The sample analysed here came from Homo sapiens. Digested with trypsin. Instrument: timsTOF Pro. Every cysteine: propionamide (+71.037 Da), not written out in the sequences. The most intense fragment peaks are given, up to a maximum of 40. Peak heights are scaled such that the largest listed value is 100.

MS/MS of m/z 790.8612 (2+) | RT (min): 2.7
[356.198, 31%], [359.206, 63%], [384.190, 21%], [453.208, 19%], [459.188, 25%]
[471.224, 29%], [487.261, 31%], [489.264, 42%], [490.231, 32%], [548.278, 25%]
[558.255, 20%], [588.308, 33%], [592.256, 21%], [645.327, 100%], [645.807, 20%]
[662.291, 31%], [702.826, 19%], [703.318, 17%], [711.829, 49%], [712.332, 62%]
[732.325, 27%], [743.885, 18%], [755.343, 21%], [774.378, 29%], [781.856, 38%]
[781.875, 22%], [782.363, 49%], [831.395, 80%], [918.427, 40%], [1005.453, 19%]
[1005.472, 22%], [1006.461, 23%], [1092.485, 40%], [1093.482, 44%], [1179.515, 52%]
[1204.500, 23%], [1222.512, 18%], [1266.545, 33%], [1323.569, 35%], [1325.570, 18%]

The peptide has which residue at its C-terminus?
Residue: arginine (R).

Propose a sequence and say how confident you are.
ASVGSSSSSGEGTQPSR, firm, 99%

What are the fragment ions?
{"y3": 359.21, "y4": 487.26, "y5": 588.31, "y6": 645.33, "y7": 774.38, "y8": 831.40, "y9": 918.43, "y10": 1005.45, "y11": 1092.49, "y12": 1179.52, "y13": 1266.55, "y14": 1323.57, "y14²⁺": 662.29, "y15²⁺": 711.83, "y16²⁺": 755.34, "b14": 1222.51, "y15-H2O²⁺": 702.83, "y15-NH3²⁺": 703.32, "b5-H2O": 384.19, "b6-H2O": 471.22, "b7-H2O": 558.26, "b9-H2O": 732.33, "b14-H2O": 1204.50, "precursor-H2O²⁺": 781.86, "y15²⁺ isotope": 712.33, "precursor-H2O²⁺ isotope": 782.36, "y10 isotope": 1006.46, "y11 isotope": 1093.48}

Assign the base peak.
The ion y6 gives the peak at m/z 645.327; it corresponds to the last 6 residues (GTQPSR), charge 1+.

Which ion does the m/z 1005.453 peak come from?
The peak at m/z 1005.453 is y10: the last 10 residues (SSGEGTQPSR), charge 1+.

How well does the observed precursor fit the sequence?
Theoretical m/z = 790.8610, thus error = +0.3 ppm.